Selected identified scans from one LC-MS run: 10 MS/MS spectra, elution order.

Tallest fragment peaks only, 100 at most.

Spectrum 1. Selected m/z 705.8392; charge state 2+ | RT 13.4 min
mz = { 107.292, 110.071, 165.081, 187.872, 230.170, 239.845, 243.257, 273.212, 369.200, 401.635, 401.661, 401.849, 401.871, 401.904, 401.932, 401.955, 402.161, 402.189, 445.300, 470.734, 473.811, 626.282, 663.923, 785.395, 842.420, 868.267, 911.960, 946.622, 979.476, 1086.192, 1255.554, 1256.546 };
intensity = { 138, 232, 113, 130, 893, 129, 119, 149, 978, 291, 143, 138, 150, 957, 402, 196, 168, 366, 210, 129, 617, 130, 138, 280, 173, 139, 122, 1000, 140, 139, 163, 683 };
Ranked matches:
1. [+229.1629]-AGNSPEGHC[+57.0215]PR 90%
Fragment annotation:
110.07  imm H
230.17  whole tag
273.21  a1
626.28  y5
785.40  b6
842.42  b7
979.48  b8

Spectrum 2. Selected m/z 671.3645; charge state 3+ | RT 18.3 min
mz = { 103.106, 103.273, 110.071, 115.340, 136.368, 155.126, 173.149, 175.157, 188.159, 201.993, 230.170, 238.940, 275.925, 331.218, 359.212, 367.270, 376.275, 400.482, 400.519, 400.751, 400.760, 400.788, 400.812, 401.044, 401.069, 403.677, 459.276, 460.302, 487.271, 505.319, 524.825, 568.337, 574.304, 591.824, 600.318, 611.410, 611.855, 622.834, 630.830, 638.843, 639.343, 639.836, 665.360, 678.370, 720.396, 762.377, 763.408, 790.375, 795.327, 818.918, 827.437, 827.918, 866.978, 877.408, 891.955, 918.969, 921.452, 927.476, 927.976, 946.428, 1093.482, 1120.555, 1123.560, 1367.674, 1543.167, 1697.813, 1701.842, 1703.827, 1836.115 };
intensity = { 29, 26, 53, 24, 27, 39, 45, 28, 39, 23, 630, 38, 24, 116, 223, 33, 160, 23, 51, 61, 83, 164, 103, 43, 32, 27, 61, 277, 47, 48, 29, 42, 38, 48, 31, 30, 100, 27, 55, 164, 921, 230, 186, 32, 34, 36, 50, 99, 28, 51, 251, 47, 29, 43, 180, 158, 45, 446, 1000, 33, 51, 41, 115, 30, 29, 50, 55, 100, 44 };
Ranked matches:
1. [+229.1629]-EQSSESSEGEK[+229.1629]K[+229.1629] 99%
Fragment annotation:
230.17  whole tag
331.22  a1
359.21  b1
367.27  y2²⁺
376.28  y1
459.28  a2
460.30  y4²⁺
487.27  b2
524.83  y5²⁺
568.34  y6²⁺
574.30  b3
611.86  y7²⁺
665.36  parent-H2O³⁺
762.38  a5
763.41  y10²⁺
790.38  b5
827.44  y11²⁺
877.41  b6
946.43  b7-H2O
1093.48  b8

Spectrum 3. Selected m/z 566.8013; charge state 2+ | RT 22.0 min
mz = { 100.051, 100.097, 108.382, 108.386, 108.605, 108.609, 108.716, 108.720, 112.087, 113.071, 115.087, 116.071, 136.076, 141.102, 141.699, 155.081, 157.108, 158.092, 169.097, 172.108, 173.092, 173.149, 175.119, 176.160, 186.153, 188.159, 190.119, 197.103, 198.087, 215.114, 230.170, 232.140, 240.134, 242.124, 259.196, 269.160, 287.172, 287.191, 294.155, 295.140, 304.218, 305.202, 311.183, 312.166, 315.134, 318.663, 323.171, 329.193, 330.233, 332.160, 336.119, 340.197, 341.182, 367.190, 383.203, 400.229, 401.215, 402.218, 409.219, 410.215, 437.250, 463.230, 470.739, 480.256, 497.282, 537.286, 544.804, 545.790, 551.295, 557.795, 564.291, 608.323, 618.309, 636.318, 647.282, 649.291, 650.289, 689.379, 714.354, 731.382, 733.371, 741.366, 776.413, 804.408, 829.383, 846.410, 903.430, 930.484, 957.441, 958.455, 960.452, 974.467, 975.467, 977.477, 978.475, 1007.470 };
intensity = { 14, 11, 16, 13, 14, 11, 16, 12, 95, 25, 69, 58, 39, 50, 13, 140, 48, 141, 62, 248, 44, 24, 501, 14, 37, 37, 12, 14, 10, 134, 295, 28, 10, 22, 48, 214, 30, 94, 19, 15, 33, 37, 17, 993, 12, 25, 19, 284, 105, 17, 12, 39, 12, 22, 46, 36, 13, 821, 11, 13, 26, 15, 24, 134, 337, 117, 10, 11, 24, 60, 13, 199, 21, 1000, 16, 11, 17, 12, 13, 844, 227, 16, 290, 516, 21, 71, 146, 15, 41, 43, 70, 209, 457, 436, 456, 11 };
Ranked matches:
1. [+229.1629]-GDYAPAPGR 99%
Fragment annotation:
112.09  imm R-NH3
136.08  imm Y
141.10  AP-CO internal
155.08  PG internal
157.11  y1-H2O
158.09  y1-NH3
169.10  AP internal
175.12  y1
215.11  y2-NH3
230.17  whole tag
232.14  y2
240.13  APA internal
259.20  a1
287.19  b1
311.18  y3-H2O
312.17  y3-NH3
323.17  PAPG internal
329.19  y3
332.16  YAP internal
383.20  y4-NH3
400.23  y4
402.22  b2
480.26  y5-NH3
497.28  y5
537.29  a3
551.30  y6-NH3
557.80  parent-H2O²⁺
608.32  a4
618.31  b4-H2O
636.32  b4
714.35  y7-NH3
731.38  y7
733.37  b5
776.41  a6
804.41  b6
829.38  y8-NH3
846.41  y8

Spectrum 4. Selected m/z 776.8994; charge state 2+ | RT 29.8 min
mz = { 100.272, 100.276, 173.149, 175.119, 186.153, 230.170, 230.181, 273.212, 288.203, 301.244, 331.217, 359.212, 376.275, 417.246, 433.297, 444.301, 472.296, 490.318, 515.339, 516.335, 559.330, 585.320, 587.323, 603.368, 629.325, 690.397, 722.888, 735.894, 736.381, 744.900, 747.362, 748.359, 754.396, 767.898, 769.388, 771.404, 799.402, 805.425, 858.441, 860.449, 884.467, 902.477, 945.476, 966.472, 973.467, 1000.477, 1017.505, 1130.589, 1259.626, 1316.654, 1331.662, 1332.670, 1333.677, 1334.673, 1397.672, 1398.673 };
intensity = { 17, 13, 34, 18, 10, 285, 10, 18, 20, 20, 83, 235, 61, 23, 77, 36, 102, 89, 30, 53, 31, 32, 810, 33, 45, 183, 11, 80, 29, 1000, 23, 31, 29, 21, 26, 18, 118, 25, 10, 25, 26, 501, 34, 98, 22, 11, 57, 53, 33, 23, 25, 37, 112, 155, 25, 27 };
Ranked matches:
1. [+229.1629]-ELDPDSSM[+15.9949]GK[+229.1629] 99%
Fragment annotation:
230.17  whole tag
331.22  a1
359.21  b1
376.28  y1
433.30  y2
444.30  a2
472.30  b2
516.34  y3-CH4SO
559.33  a3
587.32  b3
603.37  y4-CH4SO
690.40  y5-CH4SO
736.38  y5-H2O
744.90  parent-CH4SO²⁺
754.40  y5
767.90  parent-H2O²⁺
771.40  a5
799.40  b5
805.43  y6-CH4SO
902.48  y7-CH4SO
945.48  a7
966.47  y7
973.47  b7
1017.51  y8-CH4SO
1130.59  y9-CH4SO

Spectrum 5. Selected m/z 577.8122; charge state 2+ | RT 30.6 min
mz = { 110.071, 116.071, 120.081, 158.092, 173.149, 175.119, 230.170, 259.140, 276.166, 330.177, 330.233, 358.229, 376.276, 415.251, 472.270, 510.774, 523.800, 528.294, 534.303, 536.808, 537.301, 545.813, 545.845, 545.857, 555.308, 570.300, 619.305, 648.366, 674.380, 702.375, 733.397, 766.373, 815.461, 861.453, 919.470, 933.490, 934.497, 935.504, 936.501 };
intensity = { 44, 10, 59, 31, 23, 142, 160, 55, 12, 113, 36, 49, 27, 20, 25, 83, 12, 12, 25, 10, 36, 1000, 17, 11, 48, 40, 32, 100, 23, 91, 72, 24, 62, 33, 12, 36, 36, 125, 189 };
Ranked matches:
1. [+229.1629]-QGGM[+15.9949]FLTR 99%
Fragment annotation:
120.08  imm F
158.09  y1-NH3
175.12  y1
230.17  whole tag
259.14  y2-NH3
276.17  y2
330.23  a1
358.23  b1
415.25  b2
472.27  b3
545.81  parent-CH4SO²⁺
555.31  b4-CH4SO
619.31  b4
702.38  b5-CH4SO
733.40  y7-CH4SO
766.37  b5
815.46  b6-CH4SO
861.45  b6-H2O

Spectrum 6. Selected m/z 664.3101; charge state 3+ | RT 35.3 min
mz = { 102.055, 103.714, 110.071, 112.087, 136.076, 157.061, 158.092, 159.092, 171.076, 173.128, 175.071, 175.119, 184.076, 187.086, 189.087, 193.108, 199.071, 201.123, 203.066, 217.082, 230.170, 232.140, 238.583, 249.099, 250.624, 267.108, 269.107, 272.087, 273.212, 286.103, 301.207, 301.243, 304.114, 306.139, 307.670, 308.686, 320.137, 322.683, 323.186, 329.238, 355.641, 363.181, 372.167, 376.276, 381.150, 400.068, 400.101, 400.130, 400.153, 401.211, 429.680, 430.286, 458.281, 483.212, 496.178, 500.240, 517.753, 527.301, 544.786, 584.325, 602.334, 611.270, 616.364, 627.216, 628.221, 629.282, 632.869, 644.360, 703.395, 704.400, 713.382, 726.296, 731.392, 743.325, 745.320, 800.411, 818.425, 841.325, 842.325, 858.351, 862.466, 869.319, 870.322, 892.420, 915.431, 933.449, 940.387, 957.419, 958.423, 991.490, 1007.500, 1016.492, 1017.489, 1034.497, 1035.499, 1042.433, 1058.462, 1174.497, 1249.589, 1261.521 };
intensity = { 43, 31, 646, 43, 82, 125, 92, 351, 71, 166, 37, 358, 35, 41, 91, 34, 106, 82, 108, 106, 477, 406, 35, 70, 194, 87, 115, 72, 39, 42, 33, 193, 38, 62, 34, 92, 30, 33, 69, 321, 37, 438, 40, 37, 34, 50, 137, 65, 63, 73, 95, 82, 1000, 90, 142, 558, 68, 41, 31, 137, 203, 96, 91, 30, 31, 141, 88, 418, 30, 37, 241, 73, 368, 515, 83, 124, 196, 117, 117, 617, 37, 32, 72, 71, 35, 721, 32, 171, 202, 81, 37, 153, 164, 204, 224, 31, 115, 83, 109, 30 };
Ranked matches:
1. [+229.1629]-VEWSSDTVDNEHMGR 99%
Fragment annotation:
102.06  imm E
110.07  imm H
112.09  imm R-NH3
157.06  SS-H2O internal
158.09  y1-NH3
159.09  imm W
173.13  TV-CO internal
175.07  SS internal
175.12  y1
189.09  DT-CO internal
199.07  DT-H2O internal
201.12  TV internal
203.07  SD internal
217.08  DT internal
230.17  whole tag
232.14  y2
249.10  EH-H2O internal
250.62  y4²⁺
267.11  EH internal
269.11  HM internal
286.10  SDT-H2O internal
301.24  a1
304.11  SDT internal
306.14  y5-H2O²⁺
329.24  b1
363.18  y3
372.17  y6²⁺
381.15  NEH internal
429.68  y7²⁺
430.29  a2
458.28  b2
483.21  y4-NH3
496.18  DNEH internal
500.24  y4
611.27  y5-H2O
616.36  a3
629.28  y5
644.36  b3
703.40  a4
713.38  b4-H2O
726.30  y6-NH3
731.39  b4
743.33  y6
800.41  b5-H2O
818.43  b5
841.33  y7-NH3
842.33  y7-NH3 13C
858.35  y7
933.45  b6
940.39  y8-NH3
957.42  y8
958.42  y8 13C
1016.49  b7-H2O
1017.49  b7-H2O 13C
1034.50  b7
1035.50  b7 13C
1058.46  y9

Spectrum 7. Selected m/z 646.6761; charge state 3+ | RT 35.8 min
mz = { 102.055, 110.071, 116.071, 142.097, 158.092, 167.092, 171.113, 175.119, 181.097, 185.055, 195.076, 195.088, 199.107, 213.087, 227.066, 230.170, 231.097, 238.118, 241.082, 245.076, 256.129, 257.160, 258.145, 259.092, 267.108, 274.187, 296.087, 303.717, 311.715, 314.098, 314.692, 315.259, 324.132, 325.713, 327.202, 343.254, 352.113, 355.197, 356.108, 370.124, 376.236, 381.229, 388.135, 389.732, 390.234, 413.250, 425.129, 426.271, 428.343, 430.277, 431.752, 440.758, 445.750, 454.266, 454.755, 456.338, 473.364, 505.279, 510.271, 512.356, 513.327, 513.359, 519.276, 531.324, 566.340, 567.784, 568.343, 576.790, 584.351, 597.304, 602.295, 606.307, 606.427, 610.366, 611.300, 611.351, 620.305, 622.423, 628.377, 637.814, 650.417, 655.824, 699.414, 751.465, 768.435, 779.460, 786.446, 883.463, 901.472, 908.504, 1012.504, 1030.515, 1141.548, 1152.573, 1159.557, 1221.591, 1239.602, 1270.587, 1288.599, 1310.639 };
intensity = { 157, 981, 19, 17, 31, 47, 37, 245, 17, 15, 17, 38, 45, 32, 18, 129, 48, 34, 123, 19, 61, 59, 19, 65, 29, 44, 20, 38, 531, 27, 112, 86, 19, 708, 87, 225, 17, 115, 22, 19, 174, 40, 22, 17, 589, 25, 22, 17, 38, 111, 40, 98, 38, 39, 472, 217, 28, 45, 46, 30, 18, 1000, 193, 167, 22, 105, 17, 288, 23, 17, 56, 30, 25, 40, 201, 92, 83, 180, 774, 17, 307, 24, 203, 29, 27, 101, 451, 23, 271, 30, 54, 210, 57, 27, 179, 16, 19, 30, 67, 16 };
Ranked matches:
1. [+229.1629]-LIGHEEEDSAPTGVVR 99%
Fragment annotation:
102.06  imm E
110.07  imm H
158.09  y1-NH3
167.09  GH-CO internal
171.11  IG internal
175.12  y1
181.10  PT-H2O internal
195.09  GH internal
199.11  PT internal
227.07  ED-H2O internal
230.17  whole tag
231.10  EE-CO internal
238.12  SAP-H2O internal
241.08  EE-H2O internal
245.08  ED internal
256.13  SAP internal
257.16  y2-NH3
258.15  TGV internal
259.09  EE internal
267.11  HE internal
274.19  y2
314.69  y6²⁺
315.26  a1
324.13  GHE internal
325.71  b4²⁺
343.25  b1
355.20  PTGV internal
370.12  EEE-H2O internal
381.23  b5-H2O²⁺
388.14  EEE internal
390.23  b5²⁺
413.25  y4-NH3
428.34  a2
430.28  y4
445.75  b6-H2O²⁺
454.27  PTGVV internal
454.76  b6²⁺
456.34  b2
510.27  b7-H2O²⁺
513.36  b3
519.28  b7²⁺
531.32  y5
567.78  b8-H2O²⁺
576.79  b8²⁺
610.37  y6-H2O
611.30  b9-H2O²⁺
611.35  y6-NH3
620.31  b9²⁺
622.42  a4
628.38  y6
650.42  b4
655.82  b10²⁺
699.41  y7
751.47  a5
768.44  y8-H2O
779.46  b5
786.45  y8
883.46  y9-H2O
901.47  y9
908.50  b6
1012.50  y10-H2O
1030.52  y10
1141.55  y11-H2O
1152.57  b8
1159.56  y11
1221.59  b9-H2O
1239.60  b9
1270.59  y12-H2O
1288.60  y12
1310.64  b10

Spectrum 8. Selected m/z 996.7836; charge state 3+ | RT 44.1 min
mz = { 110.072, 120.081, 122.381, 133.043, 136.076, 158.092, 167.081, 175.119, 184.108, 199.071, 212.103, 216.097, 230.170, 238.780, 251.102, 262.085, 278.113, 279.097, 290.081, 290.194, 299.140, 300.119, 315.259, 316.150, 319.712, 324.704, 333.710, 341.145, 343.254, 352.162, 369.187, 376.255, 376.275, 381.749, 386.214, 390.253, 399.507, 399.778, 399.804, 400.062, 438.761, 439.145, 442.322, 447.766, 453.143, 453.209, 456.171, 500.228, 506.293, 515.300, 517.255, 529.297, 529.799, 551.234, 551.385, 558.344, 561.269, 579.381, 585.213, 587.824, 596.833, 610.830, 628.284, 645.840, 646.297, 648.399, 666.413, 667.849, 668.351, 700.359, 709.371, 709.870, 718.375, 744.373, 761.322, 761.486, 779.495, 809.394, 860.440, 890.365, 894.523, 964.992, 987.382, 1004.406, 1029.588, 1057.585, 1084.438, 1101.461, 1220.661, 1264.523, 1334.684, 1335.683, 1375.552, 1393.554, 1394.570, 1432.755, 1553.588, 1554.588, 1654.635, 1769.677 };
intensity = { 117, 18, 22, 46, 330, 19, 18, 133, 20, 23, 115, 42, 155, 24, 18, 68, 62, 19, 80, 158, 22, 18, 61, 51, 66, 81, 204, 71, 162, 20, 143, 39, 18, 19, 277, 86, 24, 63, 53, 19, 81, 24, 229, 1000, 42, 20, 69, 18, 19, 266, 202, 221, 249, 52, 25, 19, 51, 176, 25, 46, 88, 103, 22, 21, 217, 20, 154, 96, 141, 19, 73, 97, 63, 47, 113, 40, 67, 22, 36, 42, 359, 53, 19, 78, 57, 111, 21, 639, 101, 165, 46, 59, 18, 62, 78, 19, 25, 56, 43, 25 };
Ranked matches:
1. [+229.1629]-IVHSLDYYNTC[+57.0215]EYPNEDEMPNR 99%
Fragment annotation:
110.07  imm H
133.04  imm C(cam)
136.08  imm Y
158.09  y1-NH3
175.12  y1
184.11  PN-CO internal
212.10  PN internal
216.10  NT internal
230.17  whole tag
251.10  DY-CO internal
262.09  TC[+57.0215] internal
278.11  YN internal
279.10  DY internal
290.08  C[+57.0215]E internal
290.19  b3²⁺
315.26  a1
316.15  SLD internal
324.70  b4-H2O²⁺
333.71  b4²⁺
341.15  PNE internal
343.25  b1
369.19  y3-NH3
386.21  y3
390.25  b5²⁺
438.76  b6-H2O²⁺
442.32  b2
447.77  b6²⁺
453.14  C[+57.0215]EY internal
453.21  HSLD internal
456.17  PNED internal
500.23  y4-NH3
517.26  y4
529.30  b7²⁺
529.80  b7²⁺ 13C
551.23  y9²⁺
551.39  a3
579.38  b3
585.21  PNEDE internal
610.83  b8²⁺
628.28  y5-H2O
646.30  y5
648.40  b4-H2O
666.41  b4
667.85  b9²⁺
668.35  b9²⁺ 13C
709.37  b10-H2O²⁺
709.87  b10-H2O²⁺ 13C
718.38  b10²⁺
761.32  y6
761.49  b5-H2O
779.50  b5
890.37  y7
894.52  b6
987.38  y8-NH3
1004.41  y8
1029.59  a7
1057.59  b7
1084.44  y9-NH3
1101.46  y9
1220.66  b8
1264.52  y10
1334.68  b9
1335.68  b9 13C
1375.55  y11-H2O
1553.59  y12
1654.64  y13

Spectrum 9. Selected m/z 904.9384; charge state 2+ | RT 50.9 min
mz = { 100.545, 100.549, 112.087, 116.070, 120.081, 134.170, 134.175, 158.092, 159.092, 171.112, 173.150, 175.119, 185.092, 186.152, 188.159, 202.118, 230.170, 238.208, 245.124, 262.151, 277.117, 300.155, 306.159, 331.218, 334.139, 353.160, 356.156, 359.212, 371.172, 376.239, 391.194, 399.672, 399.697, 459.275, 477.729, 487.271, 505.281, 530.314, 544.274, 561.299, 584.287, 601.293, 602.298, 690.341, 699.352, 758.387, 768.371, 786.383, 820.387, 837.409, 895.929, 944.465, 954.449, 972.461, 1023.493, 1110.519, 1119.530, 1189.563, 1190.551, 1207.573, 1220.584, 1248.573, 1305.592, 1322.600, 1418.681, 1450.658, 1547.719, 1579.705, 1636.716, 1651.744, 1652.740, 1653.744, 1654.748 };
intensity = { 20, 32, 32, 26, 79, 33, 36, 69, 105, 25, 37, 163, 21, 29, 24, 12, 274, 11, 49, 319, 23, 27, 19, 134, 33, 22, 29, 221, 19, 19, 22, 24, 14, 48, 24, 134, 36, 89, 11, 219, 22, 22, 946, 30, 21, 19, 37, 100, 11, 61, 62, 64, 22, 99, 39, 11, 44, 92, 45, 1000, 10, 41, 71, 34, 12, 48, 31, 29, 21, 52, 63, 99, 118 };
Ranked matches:
1. [+229.1629]-EQDPSWFEGLESR 99%
Fragment annotation:
112.09  imm R-NH3
120.08  imm F
158.09  y1-NH3
159.09  imm W
171.11  GL internal
175.12  y1
185.09  PS internal
230.17  whole tag
245.12  y2-NH3
262.15  y2
277.12  FE internal
300.16  EGL internal
331.22  a1
334.14  FEG internal
353.16  PSW-H2O internal
359.21  b1
371.17  PSW internal
391.19  y3
459.28  a2
487.27  b2
544.27  y5-NH3
561.30  y5
584.29  b3-H2O
602.30  b3
690.34  y6
699.35  b4
758.39  a5
768.37  b5-H2O
786.38  b5
820.39  y7-NH3
837.41  y7
895.93  parent-H2O²⁺
944.47  a6
954.45  b6-H2O
972.46  b6
1023.49  y8
1110.52  y9
1119.53  b7
1189.56  y10-H2O
1190.55  y10-NH3
1207.57  y10
1220.58  a8
1248.57  b8
1305.59  b9
1322.60  y11
1418.68  b10
1450.66  y12
1547.72  b11

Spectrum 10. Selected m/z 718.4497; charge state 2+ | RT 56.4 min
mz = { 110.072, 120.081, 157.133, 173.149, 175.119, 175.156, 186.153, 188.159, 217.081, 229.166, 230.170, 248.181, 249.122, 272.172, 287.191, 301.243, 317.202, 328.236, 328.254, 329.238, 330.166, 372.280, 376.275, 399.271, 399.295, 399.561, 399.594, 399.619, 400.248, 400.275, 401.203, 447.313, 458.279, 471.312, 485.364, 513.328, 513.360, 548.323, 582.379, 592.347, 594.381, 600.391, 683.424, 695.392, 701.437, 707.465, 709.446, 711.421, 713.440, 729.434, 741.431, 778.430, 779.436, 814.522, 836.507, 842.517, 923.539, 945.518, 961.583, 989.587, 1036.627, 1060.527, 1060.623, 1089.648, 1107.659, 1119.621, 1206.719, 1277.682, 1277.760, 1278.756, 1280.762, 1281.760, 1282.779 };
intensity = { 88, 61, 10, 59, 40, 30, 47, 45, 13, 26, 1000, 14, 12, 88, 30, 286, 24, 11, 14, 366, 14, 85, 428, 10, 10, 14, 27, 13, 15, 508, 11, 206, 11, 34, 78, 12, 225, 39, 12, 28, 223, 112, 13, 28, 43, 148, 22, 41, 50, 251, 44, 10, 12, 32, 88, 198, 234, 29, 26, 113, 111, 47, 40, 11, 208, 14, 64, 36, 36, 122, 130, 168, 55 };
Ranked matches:
1. [+229.1629]-VAISELFAK[+229.1629] 99%
Fragment annotation:
120.08  imm F
217.08  SE internal
230.17  whole tag
301.24  a1
329.24  b1
330.17  ISE internal
372.28  a2
376.28  y1
400.28  b2
401.20  AISE internal
447.31  y2
485.36  a3
513.36  b3
582.38  b4-H2O
594.38  y3
600.39  b4
701.44  a5
707.47  y4
709.45  parent-H2O²⁺
711.42  b5-H2O
729.43  b5
814.52  a6
836.51  y5
842.52  b6
923.54  y6
989.59  b7
1036.63  y7
1060.62  b8
1089.65  y8-H2O
1107.66  y8

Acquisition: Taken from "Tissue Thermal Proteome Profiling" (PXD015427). The sample was taken from Rattus norvegicus. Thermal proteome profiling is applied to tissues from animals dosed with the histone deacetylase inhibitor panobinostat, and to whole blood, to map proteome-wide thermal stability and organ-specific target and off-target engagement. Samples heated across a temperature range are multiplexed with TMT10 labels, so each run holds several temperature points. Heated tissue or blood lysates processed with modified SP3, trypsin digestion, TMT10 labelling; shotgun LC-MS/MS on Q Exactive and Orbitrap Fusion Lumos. Digestion of the proteins employed trypsin. Dissociation method: HCD.